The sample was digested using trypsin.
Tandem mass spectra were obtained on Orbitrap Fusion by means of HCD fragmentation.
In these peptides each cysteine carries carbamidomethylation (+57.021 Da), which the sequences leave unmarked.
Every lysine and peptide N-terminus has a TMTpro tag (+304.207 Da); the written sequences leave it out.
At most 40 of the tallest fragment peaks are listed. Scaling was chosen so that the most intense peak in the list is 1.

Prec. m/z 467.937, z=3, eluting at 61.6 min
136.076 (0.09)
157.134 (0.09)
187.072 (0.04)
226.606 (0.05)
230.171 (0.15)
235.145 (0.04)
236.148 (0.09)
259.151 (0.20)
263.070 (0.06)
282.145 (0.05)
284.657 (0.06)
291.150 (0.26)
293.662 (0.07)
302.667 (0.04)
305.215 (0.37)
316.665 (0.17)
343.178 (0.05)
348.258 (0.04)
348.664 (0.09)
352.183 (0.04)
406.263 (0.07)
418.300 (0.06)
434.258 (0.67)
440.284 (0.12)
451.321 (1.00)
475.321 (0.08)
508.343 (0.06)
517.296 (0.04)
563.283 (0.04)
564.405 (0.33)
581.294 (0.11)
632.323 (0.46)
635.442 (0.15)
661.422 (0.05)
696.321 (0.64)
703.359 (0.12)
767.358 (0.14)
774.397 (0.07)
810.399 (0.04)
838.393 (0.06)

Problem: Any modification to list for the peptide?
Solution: Modified: yes (oxidation on M2).

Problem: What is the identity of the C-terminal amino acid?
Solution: Lysine (K).

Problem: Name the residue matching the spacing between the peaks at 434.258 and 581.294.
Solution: That is a gap of 147.036, so it matches methionine (M) with oxidation (residue mass 147.035).

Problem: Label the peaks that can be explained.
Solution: int. DA = 187.072, int. M[+15.9949]D = 263.070, intact tag = 305.215, a(1) = 406.263, b(1) = 434.258, y(1) = 451.321, b(2)-CH4SO = 517.296, b(2)-H2O = 563.283, y(2) = 564.405, b(2) = 581.294, b(3)-CH4SO = 632.323, y(3) = 635.442, b(3) = 696.321, b(4)-CH4SO = 703.359, b(4) = 767.358, b(5)-CH4SO = 774.397, a(5) = 810.399, b(5) = 838.393

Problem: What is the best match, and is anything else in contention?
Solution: EM[+15.9949]DAALK - high